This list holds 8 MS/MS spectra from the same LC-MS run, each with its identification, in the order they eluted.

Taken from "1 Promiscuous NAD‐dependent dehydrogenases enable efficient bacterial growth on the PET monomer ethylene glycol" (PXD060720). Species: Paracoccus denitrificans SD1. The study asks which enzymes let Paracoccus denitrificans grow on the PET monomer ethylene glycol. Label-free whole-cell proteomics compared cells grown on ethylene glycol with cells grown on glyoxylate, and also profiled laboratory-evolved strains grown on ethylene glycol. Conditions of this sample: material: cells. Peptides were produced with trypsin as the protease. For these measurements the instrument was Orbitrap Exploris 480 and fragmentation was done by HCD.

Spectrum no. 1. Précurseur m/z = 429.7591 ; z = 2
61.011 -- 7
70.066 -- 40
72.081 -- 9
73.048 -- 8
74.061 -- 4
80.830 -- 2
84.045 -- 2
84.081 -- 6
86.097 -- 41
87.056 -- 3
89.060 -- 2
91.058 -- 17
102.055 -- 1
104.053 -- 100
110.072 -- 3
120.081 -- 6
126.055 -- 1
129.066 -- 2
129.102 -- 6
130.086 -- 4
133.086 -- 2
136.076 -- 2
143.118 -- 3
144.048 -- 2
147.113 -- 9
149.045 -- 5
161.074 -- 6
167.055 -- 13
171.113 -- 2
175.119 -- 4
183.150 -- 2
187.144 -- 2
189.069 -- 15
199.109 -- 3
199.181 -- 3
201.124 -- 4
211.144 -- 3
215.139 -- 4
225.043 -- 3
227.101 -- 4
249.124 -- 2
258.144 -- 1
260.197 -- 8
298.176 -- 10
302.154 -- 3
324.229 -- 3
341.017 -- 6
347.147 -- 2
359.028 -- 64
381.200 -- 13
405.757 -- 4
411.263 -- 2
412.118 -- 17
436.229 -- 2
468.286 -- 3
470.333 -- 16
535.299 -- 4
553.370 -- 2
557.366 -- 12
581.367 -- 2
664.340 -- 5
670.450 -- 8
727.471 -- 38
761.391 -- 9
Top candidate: MGLSPLLK
Conf.: almost certain, 99%
Elemental formula: C39H71N9O10S; Monoisotopic mass: 857.5045 Da; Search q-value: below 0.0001; From protein: Transcriptional regulator, LysR family (Pden_4311, A1BA31); Species: Paracoccus denitrificans; Residues whose order the peaks leave open: P5-L6
Ions assigned:
104.053  imm M
86.097  imm L/I
70.066  imm P
727.471  y7
470.333  y4
189.069  b2
557.366  y5
298.176  LSP internal
147.113  y1
260.197  y2
670.450  y6
84.081  imm K-NH3
129.102  y1-H2O
161.074  a2
201.124  LS internal
130.086  y1-NH3
302.154  b3
324.229  PLL internal
211.144  PL internal
143.118  GL-CO internal
411.263  LSPL internal
183.150  PL-CO internal
171.113  GL internal
258.144  GLS internal

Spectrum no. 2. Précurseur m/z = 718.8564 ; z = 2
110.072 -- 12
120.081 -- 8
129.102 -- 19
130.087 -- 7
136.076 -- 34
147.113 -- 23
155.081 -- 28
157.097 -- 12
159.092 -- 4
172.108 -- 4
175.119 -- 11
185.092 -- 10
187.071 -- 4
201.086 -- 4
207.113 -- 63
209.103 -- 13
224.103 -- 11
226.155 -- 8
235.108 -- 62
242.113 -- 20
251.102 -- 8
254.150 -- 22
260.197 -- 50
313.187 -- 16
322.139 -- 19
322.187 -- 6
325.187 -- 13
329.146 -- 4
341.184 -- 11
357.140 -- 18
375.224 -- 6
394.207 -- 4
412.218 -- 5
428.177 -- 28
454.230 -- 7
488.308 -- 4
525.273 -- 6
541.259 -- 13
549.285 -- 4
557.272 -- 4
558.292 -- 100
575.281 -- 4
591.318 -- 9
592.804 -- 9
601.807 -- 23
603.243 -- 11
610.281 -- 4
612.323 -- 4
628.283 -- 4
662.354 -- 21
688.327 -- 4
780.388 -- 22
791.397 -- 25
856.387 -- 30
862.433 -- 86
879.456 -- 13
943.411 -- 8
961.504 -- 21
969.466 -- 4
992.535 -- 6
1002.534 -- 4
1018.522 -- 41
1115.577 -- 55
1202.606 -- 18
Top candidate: AYSPGVAEACLDIK
Conf.: highly likely, 90%
From protein: Malate dehydrogenase (Oxaloacetate-decarboxylating) (NADP(+))., Phosphate acetyltransferase (Pden_2224, A1B472); Species: Paracoccus denitrificans
Ions assigned:
558.292  y11²⁺
862.433  y8
207.113  a2
235.108  b2
1115.577  y11
260.197  y2
1018.522  y10
136.076  imm Y
155.081  PG internal
791.397  y7
147.113  y1
601.807  y12²⁺
254.150  PGV internal
961.504  y9
662.354  y6
242.113  SPG internal
322.139  b3
129.102  y1-H2O
1202.606  y12
325.187  PGVA internal
157.097  GV internal
341.184  SPGV internal
224.103  SPG-H2O internal
185.092  SP internal
592.804  y12-H2O²⁺
591.318  y5
251.102  YS internal
130.087  y1-NH3
454.230  PGVAE internal
375.224  y3
201.086  AE internal
575.281  b6
557.272  b6-H2O
488.308  y4
549.285  y11-H2O²⁺

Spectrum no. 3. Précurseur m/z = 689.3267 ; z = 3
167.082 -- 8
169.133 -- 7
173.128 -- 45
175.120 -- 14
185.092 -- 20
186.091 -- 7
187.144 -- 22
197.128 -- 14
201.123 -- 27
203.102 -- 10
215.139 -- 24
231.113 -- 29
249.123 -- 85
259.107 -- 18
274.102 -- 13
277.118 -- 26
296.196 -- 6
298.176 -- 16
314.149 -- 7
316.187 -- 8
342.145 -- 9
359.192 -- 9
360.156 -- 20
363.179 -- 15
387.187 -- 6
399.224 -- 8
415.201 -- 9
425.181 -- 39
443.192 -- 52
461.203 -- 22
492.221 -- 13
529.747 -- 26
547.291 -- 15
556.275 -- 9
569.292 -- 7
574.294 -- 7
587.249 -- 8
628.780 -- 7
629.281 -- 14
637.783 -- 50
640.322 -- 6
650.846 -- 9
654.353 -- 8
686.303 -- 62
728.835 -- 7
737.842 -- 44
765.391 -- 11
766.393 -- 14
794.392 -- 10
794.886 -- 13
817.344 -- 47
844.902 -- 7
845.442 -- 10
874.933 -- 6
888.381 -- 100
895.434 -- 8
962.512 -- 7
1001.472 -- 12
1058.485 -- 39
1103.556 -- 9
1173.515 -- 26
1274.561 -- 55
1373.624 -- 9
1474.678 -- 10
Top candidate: EFTTITVTDGIAMGHEGMR
Conf.: almost certain, 99%
Elemental formula: C87H140N24O30S2; Monoisotopic mass: 2064.9609 Da; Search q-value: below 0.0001; From protein: Dihydroxy-acid dehydratase (ilvD, A1B3I2); Species: Paracoccus denitrificans; Residues whose order the peaks leave open: E1-F2, T4-I5, G17-M18
Ions assigned:
888.381  y8
249.123  a2
686.303  y6
1274.561  y12
637.783  y12²⁺
817.344  y7
173.128  TV-CO internal
737.842  y14²⁺
1058.485  y10
201.123  TV internal
1173.515  y11
529.747  y10²⁺
277.118  b2
215.139  TI internal
187.144  TI-CO internal
461.203  b4-H2O
360.156  b3-H2O
185.092  TT-H2O internal
259.107  b2-H2O
298.176  TTI-H2O internal
363.179  y3
175.120  y1
197.128  TI-H2O internal
629.281  y5
492.221  y4
274.102  TDG internal
1001.472  y9
203.102  TT internal
1474.678  y14
1373.624  y13
316.187  TTI internal
895.434  y17²⁺
728.835  y14-H2O²⁺
844.902  y16²⁺
628.780  y12-H2O²⁺
387.187  TDGI internal

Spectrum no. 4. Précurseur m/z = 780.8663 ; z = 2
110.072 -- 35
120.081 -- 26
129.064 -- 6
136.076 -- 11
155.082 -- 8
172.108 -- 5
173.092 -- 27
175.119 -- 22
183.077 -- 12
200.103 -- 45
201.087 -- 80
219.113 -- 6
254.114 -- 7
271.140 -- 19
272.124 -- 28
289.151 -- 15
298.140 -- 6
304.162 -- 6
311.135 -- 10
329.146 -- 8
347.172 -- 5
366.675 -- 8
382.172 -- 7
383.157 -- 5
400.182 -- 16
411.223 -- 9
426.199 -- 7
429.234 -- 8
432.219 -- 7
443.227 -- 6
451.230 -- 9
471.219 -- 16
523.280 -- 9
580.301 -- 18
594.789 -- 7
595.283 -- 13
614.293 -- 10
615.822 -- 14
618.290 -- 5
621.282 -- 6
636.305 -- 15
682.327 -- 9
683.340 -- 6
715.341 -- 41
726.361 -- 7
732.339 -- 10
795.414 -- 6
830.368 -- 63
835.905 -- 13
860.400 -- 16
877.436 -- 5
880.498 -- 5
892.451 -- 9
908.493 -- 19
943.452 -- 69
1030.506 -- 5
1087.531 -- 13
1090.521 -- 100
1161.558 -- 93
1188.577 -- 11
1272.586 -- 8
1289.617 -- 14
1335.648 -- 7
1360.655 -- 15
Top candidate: AEAQAFIDTYFER
Conf.: almost certain, 99%
Elemental formula: C71H101N17O23; Monoisotopic mass: 1559.7256 Da; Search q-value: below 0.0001; From protein: DNA polymerase I (polA, A1B356); Species: Paracoccus denitrificans; Residues whose order the peaks leave open: A1-E2
Ions assigned:
1090.521  y8
1161.558  y9
201.087  b2
943.452  y7
830.368  y6
200.103  AQ internal
715.341  y5
272.124  b3
173.092  a2
120.081  imm F
175.119  y1
271.140  AQA internal
471.219  b5
400.182  b4
1360.655  y11
636.305  y10-H2O²⁺
1289.617  y10
183.077  b2-H2O
136.076  imm Y
614.293  y4
311.135  EAQ-H2O internal
451.230  y3
1272.586  y10-NH3
329.146  EAQ internal
254.114  b3-H2O
382.172  b4-H2O
443.227  a5
304.162  y2
219.113  AF internal
618.290  b6
347.172  QAF internal
383.157  b4-NH3
172.108  AQ-CO internal

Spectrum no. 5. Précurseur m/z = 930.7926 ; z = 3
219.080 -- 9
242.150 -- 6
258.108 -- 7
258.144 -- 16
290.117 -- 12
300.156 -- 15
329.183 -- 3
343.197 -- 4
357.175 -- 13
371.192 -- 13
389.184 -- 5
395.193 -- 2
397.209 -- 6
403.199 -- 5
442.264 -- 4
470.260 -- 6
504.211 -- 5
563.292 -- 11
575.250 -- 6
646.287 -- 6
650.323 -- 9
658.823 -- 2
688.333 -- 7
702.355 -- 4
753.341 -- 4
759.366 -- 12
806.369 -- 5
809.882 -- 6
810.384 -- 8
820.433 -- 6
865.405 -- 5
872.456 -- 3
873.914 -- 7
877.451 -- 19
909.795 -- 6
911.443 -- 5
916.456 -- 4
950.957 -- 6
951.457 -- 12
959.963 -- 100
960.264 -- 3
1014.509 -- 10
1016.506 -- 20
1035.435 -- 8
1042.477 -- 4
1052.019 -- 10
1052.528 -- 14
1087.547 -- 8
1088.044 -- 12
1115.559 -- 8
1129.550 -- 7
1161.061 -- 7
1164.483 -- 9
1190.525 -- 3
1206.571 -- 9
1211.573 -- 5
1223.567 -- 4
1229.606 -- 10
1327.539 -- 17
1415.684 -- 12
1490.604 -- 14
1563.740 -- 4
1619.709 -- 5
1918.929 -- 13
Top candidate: IADAVM(ox)AALPGTTFWNTHGGLSPQYR
Conf.: almost certain, 99%
Elemental formula: C125H188N34O37S; Monoisotopic mass: 2789.3595 Da; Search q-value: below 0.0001; From protein: Formyl transferase N-terminal domain-containing protein (Pden_0090, A1AY63); Species: Paracoccus denitrificans; Residues whose order the peaks leave open: I1-D3, G11-F14, G20-L21, P23-R26
Ions assigned:
959.963  y17²⁺
1016.506  y18²⁺
877.451  y8
300.156  b3
1052.528  y19²⁺ iso1
1918.929  y17
357.175  ADAV internal
371.192  b4
1088.044  y20²⁺ iso1
290.117  M(ox)AA internal
1415.684  y12
951.457  y17-NH3²⁺
759.366  b8
563.292  y4
1014.509  y9
1229.606  y11
1052.019  y19²⁺
650.323  y5
219.080  M(ox)A internal
1115.559  y10
1087.547  y20²⁺
873.914  y15-H2O²⁺
688.333  b7
1161.061  y21²⁺
258.108  ADA internal
820.433  y7
950.957  y17-H2O²⁺
470.260  b5
389.184  PQY internal
911.443  y16²⁺
403.199  M(ox)AAL internal
442.264  a5
343.197  a4
872.456  b9
Probable co-eluting peptide: TGVIYYENDSDVNESR, charge 2, m/z 930.91; its peaks: b3 258.144, y7 806.369, y9 1035.435, y10 1164.483, y11 1327.539, y12 1490.604

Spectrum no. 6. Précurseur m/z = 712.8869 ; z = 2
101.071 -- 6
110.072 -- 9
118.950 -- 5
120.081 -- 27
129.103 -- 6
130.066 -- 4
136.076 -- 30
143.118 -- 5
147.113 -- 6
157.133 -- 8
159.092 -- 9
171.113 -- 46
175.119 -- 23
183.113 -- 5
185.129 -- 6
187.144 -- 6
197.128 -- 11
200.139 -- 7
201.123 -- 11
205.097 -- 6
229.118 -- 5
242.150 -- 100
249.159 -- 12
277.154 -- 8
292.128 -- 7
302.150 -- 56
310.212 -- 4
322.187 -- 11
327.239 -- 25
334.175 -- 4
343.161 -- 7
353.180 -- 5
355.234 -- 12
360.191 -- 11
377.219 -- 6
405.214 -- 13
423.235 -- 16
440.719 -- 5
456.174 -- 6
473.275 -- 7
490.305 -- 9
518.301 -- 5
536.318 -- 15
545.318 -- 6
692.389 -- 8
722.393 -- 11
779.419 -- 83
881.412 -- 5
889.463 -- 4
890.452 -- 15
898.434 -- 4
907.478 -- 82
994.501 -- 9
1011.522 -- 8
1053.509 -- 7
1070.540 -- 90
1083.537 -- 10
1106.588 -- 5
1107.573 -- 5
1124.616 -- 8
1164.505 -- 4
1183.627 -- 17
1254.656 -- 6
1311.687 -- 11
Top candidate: LGALYQGWLTFR
Conf.: almost certain, 99%
Elemental formula: C69H101N17O16; Monoisotopic mass: 1423.7612 Da; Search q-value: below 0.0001; From protein: Binding-protein-dependent transport systems inner membrane component (Pden_1250, A1B1G1); Species: Paracoccus denitrificans; Residues whose order the peaks leave open: none
Ions assigned:
242.150  b3
1070.540  y8
779.419  y6
907.478  y7
171.113  b2
136.076  imm Y
120.081  imm F
327.239  a4
175.119  y1
1183.627  y9
423.235  y3
536.318  y4
890.452  y7-NH3
405.214  LYQ internal
249.159  LY-CO internal
355.234  b4
322.187  y2
722.393  y5
1311.687  y11
159.092  imm W
490.305  a5
157.133  AL-CO internal
277.154  LY internal
292.128  YQ internal
1053.509  y8-NH3
101.071  imm Q
185.129  AL internal
1254.656  y10
518.301  b5
143.118  a2
889.463  b8

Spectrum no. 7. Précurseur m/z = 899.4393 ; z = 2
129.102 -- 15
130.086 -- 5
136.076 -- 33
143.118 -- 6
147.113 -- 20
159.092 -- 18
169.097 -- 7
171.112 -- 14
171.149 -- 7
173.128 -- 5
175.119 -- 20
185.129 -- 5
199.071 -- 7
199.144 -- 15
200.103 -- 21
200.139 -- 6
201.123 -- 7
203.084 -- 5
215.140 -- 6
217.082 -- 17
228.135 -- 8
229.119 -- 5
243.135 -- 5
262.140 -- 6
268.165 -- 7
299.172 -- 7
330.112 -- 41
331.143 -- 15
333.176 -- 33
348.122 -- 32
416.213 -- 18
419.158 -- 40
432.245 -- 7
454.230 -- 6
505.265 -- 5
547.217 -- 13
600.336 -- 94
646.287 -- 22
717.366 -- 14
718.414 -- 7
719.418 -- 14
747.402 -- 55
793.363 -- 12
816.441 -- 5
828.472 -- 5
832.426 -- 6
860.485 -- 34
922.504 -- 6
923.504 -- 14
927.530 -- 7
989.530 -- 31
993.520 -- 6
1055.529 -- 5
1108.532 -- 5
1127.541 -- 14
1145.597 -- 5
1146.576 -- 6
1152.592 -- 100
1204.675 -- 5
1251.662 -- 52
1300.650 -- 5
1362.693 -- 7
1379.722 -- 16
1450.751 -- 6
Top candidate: DTMAQVYELFPAVADK
Conf.: almost certain, 99%
Elemental formula: C81H124N18O26S; Monoisotopic mass: 1796.8655 Da; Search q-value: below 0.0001; From protein: Amino acid/amide ABC transporter ATP-binding protein 2, HAAT family (Pden_3930, A1B902); Species: Paracoccus denitrificans; Residues whose order the peaks leave open: D1-T2, P11-A12
Ions assigned:
1152.592  y10
600.336  y6
747.402  y7
1251.662  y11
330.112  b3-H2O
419.158  b4
860.485  y8
136.076  imm Y
333.176  y3
348.122  b3
989.530  y9
646.287  b6
200.103  AQ internal
147.113  y1
217.082  b2
1379.722  y12
331.143  MAQ internal
129.102  y1-H2O
171.112  AV internal
717.366  y13-NH3²⁺
547.217  b5
228.135  QV internal
432.245  y4
169.097  PA internal
1362.693  y12-NH3
299.172  AQV internal
268.165  PAV internal
199.071  b2-H2O
143.118  AV-CO internal
454.230  PAVAD internal
215.140  EL-CO internal
200.139  QV-CO internal
1450.751  y13
262.140  y2
243.135  EL internal
203.084  MA internal
505.265  VYEL internal
130.086  y1-NH3

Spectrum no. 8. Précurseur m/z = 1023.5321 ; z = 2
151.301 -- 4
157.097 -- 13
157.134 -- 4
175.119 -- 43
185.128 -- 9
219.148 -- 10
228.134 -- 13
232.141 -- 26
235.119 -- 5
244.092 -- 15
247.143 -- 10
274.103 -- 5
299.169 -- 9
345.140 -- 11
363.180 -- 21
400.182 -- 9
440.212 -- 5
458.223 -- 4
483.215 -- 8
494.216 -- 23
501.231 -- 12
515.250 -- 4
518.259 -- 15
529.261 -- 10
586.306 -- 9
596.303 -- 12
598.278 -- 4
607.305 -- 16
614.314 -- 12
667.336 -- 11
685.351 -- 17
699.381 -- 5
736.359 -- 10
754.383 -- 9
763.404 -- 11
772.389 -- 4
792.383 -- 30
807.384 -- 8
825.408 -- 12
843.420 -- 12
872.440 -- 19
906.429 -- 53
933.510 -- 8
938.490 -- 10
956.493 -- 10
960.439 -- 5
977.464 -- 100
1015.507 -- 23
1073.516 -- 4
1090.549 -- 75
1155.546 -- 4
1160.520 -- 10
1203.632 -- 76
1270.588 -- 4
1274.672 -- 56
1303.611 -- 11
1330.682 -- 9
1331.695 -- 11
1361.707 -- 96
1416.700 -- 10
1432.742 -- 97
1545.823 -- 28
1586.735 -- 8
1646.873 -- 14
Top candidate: GVAGDTLASALLANGQLMMGR
Conf.: highly likely, 90%
Elemental formula: C85H148N26O28S2; Monoisotopic mass: 2045.0398 Da; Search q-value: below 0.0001; From protein: Sarcosine oxidase, alpha subunit family (Pden_0515, A1AZD3); Species: Paracoccus denitrificans; Residues whose order the peaks leave open: G1-V2, G4-D5, G15-Q16
Ions assigned:
977.464  y9
1432.742  y14
1361.707  y13
1203.632  y11
1090.549  y10
1274.672  y12
906.429  y8
175.119  y1
792.383  y7
1545.823  y15
232.141  y2
494.216  y4
363.180  y3
872.440  y17-H2O²⁺
685.351  b8
607.305  y5
244.092  AGD internal
1646.873  y16
228.134  b3
157.097  b2
843.420  b10
596.303  b7-H2O
614.314  b7
501.231  b6
825.408  b10-H2O
345.140  AGDT internal
667.336  b8-H2O
938.490  b11-H2O
400.182  b5
299.169  LAN internal
185.128  LA internal
483.215  b6-H2O
274.103  GDT internal
960.439  y9-NH3
772.389  b9
157.134  LA-CO internal
1073.516  y10-NH3